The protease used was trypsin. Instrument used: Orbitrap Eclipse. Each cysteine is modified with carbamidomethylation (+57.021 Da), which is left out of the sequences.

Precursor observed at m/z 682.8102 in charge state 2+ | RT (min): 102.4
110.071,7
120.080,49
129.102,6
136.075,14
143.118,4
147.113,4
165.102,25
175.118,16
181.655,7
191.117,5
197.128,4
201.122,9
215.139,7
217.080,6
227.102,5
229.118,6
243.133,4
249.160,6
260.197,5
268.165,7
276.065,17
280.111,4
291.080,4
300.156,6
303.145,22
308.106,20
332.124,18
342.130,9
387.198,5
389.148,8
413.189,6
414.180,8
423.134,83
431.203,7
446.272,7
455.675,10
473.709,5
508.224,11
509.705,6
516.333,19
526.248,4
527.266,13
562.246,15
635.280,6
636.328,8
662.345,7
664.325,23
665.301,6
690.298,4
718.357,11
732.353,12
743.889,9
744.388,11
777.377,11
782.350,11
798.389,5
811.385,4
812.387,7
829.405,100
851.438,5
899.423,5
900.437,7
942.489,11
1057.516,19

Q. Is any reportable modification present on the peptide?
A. No modification to report.

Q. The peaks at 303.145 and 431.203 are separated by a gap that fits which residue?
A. They sit 128.058 apart, and that matches glutamine (Q) (residue mass 128.059).

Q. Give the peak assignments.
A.
110.071  imm(H)
120.080  imm(F)
201.122  int(DL-28)
229.118  int(DL)
268.165  int(LPG)
276.065  int(CD)
280.111  a2
303.145  y2
308.106  b2
389.148  int(CDL)
414.180  y3-17
423.134  b3
431.203  y3
527.266  int(PGIMQ)
562.246  y4
664.325  int(PGIMQH)
690.298  b6
732.353  y6
812.387  y7-17
829.405  y7
942.489  y8
1057.516  y9

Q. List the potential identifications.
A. FCDLPGIMQHF (99%)

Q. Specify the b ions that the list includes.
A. b2, b3 and b6.

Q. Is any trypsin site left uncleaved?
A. None were missed.